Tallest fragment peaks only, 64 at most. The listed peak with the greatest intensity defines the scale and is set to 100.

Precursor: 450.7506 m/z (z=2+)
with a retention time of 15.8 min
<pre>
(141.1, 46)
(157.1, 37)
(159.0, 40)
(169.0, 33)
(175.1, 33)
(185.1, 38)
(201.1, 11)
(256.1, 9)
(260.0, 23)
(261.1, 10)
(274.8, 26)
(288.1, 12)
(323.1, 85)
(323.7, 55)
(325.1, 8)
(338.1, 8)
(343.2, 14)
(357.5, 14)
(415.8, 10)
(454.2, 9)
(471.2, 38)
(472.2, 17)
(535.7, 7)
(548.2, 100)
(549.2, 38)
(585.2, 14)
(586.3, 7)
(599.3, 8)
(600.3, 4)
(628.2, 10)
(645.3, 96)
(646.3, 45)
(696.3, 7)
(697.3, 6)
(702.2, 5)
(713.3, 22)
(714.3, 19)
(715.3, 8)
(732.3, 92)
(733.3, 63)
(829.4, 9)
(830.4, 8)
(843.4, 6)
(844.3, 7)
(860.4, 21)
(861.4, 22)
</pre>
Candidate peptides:
  APSPPLYR | 99%
PTMs: none | Chemical formula: C42H65N11O11 | Mass error: +0.2 ppm | Backbone bonds with an ion: 6 of 7 | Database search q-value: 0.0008 | Precursor neutral mass: 899.487 Da
Peak labels: 548.2 [y4], 645.3 [y5], 732.3 [y6], 323.1 [y5++], 141.1 [a2], 646.3 [y5 M+1], 549.2 [y4 M+1], 157.1 [y1-H2O], 175.1 [y1], 169.0 [b2], 274.8 [y4++], 256.1 [b3], 829.4 [y7], 338.1 [y2]

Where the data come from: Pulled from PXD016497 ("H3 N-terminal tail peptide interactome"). The sample derives from Xenopus laevis. Sample details: material: egg extract; extract: biotinylated H3.3 N-terminal tail peptide pull-down, streptavidin beads. Proteins were cut into peptides with trypsin. The spectra come from Orbitrap Fusion, and fragmentation was by HCD. The fragment scans are low resolution (about ±0.5 m/z).